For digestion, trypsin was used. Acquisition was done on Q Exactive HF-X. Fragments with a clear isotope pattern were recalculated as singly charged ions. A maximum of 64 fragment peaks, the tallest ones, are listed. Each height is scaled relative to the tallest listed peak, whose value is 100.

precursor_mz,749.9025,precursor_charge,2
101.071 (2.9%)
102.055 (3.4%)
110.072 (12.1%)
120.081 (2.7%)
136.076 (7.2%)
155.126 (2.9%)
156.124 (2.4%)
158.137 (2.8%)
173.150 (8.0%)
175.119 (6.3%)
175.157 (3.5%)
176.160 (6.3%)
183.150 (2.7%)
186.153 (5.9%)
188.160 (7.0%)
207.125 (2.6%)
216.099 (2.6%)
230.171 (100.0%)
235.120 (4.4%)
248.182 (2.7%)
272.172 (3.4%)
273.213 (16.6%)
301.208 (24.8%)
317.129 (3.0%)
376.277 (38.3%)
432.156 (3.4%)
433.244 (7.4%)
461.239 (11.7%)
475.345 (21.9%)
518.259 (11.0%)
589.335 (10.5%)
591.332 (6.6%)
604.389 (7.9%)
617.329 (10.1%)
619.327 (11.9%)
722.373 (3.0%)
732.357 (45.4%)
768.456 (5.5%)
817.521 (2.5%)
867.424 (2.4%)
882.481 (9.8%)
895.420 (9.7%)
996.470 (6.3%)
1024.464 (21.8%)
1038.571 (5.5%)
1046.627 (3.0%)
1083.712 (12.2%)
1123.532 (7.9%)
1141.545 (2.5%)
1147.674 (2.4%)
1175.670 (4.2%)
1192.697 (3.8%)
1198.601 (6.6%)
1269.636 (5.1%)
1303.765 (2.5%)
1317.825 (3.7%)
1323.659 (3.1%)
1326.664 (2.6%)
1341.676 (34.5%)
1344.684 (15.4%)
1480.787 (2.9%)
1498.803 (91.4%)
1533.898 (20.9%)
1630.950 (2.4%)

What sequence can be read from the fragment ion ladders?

The precursor m/z of 749.9025 at charge 2+ translates to a neutral mass of 1497.790 Da.

y ladder (C-terminus first), start = water + proton (19.018):
y1 376.277: +357.259 = K(+229.16)
y2 475.345: +99.068 = V
y3 604.389: +129.044 = E
y5 882.481: +278.092 = a gap, perhaps D + Y, or F + M, or M + M(+15.99)
y? 1038.571: +156.090 = a gap, perhaps R, or G + V
y? 1198.601: +160.030 = C(+57.02)
Last y ion to MH+: 300.20 = A with the terminal +229.16

b ladder as read from the N-terminus, with a proton (1.007) as the base:
b1 301.208: +300.201 = A with the terminal +229.16
b2 461.239: +160.031 = C(+57.02)
b3 518.259: +57.020 = G
b4 617.329: +99.070 = V
b5 732.357: +115.028 = D
b6 895.420: +163.063 = Y
b7 1024.464: +129.044 = E
b8 1123.532: +99.068 = V
From the last b ion to the whole peptide (MH+, less water): 357.26 = K(+229.16)

(tmt)-AC(cam)GVDYEVK(tmt) matches; calculated mass 1497.790 Da.

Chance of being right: 99%
Fragment annotation: 230.171 -> intact tag, 1498.803 -> precursor, 732.357 -> b5, 376.277 -> y1, 301.208 -> b1, 475.345 -> y2, 1024.464 -> b7, 273.213 -> a1, 461.239 -> b2, 518.259 -> b3, 589.335 -> a4, 617.329 -> b4, 882.481 -> y5, 895.420 -> b6, 1123.532 -> b8, 604.389 -> y3, 433.244 -> a2, 136.076 -> Imm-Y, 1198.601 -> y8, 996.470 -> a7, 1038.571 -> y7, 432.156 -> C(cam)GVD internal, 102.055 -> Imm-E, 317.129 -> C(cam)GV internal, 867.424 -> a6